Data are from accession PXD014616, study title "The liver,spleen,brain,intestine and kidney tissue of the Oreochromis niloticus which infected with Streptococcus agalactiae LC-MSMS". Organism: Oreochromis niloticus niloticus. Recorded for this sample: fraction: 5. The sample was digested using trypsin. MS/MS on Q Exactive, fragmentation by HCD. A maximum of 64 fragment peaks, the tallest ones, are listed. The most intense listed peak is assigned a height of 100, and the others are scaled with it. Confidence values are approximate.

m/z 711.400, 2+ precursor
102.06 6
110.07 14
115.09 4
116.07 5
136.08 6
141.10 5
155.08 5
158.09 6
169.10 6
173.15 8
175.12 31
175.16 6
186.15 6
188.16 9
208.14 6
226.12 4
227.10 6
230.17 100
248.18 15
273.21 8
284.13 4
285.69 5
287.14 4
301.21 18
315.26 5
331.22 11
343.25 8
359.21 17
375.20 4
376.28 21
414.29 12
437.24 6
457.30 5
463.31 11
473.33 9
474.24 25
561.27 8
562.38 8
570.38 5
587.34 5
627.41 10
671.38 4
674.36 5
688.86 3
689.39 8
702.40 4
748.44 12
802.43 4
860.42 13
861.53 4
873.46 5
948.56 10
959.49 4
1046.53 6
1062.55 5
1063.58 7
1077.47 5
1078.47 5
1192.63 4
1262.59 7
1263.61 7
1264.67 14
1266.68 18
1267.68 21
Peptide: (tmt)-EDSLGEVSK(tmt), confident
PTMs: a TMT 6/10/11-plex tag on the N-terminus and a TMT 6/10/11-plex tag on K9 | Intensity explained: 43% | Backbone bonds with an ion: 7 of 8 | Observed mass: 1420.785 Da
Identified fragments:
230.17  cleaved tag
474.24  b2
376.28  y1
359.21  b1
860.42  b6
748.44  y5
463.31  y2
331.22  a1
948.56  y7
561.27  b3
562.38  y3
1063.58  y8
1046.53  b8
102.06  Imm-E
674.36  b4
959.49  b7
861.53  y6
702.40  prec-H2O++